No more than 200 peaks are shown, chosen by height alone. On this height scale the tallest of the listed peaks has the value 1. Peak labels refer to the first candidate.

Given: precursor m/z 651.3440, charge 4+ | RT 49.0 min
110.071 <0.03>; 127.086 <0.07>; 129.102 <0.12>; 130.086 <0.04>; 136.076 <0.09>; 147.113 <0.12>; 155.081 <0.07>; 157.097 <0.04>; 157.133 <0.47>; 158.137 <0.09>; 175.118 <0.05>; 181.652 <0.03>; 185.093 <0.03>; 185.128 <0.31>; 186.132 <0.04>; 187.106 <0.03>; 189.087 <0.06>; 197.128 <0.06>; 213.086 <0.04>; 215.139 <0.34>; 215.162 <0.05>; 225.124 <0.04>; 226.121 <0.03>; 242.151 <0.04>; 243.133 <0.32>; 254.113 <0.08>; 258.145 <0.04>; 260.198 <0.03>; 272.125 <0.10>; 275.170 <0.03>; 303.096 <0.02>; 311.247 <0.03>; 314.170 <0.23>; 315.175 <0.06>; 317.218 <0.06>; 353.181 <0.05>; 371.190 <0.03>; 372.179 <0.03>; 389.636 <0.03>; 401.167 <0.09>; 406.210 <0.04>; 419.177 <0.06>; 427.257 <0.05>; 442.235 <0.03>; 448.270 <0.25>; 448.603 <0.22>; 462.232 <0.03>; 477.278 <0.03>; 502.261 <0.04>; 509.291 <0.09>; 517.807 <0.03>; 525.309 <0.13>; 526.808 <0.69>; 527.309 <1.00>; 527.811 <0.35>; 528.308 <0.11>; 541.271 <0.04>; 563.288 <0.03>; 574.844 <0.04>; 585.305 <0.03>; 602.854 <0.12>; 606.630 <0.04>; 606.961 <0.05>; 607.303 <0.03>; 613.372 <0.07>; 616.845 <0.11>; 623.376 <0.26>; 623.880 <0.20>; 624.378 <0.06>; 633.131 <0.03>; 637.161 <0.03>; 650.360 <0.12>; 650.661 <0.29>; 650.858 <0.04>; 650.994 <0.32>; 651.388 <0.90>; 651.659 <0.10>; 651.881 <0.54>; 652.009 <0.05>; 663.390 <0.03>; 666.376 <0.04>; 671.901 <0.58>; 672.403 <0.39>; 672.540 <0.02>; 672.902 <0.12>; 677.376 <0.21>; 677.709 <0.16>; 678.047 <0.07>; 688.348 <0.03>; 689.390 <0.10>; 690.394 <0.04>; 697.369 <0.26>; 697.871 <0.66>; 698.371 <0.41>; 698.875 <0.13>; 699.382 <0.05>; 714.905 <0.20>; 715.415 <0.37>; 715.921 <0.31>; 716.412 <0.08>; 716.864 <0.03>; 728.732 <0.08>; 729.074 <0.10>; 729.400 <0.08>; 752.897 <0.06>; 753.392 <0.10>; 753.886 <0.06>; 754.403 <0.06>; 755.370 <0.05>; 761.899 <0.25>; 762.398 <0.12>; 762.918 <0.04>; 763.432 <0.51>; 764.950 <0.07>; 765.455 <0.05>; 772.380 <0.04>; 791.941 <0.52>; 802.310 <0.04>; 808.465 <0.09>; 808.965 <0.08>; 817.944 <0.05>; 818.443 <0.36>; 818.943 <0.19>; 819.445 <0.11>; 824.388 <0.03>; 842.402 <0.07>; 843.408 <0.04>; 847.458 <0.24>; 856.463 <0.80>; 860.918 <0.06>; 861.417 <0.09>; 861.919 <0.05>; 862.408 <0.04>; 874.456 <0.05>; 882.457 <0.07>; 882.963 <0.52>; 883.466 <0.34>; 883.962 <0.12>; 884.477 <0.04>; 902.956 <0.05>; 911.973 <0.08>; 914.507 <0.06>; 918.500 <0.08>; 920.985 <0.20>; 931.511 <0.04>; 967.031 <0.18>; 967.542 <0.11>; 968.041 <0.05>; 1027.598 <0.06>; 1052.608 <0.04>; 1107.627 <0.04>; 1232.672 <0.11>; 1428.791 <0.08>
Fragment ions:
mz,ion
175.118,y1 +R
448.270,y8^2
525.309,y10^2 +PG
574.844,y11^2 +V
623.376,y12^2 +P
671.901,y13^2 +P
715.415,y14^2 +S
477.278,y14^3
764.950,y15^2 +V
808.465,y16^2 +S
918.500,y18^2 +GY
967.031,y19^2 +P
677.376,y20^3 +P
728.732,y22^3 +PG
189.087,b2 +ST
419.177,b4 +TE
663.390,y13-NH3^2
272.125,b3-H2O
401.167,b4-H2O
371.190,internal-SVSP
406.210,internal-PGPPG
136.076,imm. Y
623.880,y12^2+i
624.378,y12^2+2i
672.403,y13^2+i
672.902,y13^2+2i
677.709,y20^3+i
678.047,y20^3+2i
715.921,y14^2+i
765.455,y15^2+i
808.965,y16^2+i
Possible identities:
#1 STTEPGPPGYSVSPPVPGRSPGLPIR: 99%
PTMs: none | Molecular formula: C116H184N32O36 | Monoisotopic mass: 2601.3551 Da | Intensity explained: 21% | Bond coverage: 14 of 25 | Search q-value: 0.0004 | Taxon: Mus musculus | Measured neutral mass: 2601.347 Da | Stretches of unproven order: S1-T2, T3-E4, P5-G6, G9-Y10, P17-G18, R19-I25

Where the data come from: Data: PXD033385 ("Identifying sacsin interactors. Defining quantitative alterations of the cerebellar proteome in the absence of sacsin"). Species listed for the study: Homo sapiens and Mus musculus. The sample: strain: C57BL/6; material: cerebellum; genotype: wild type; extract: whole tissue lysate (8 M urea); method: Orbitrap Exploris 480. The enzyme used for digestion was trypsin. Ion dissociation was performed by HCD.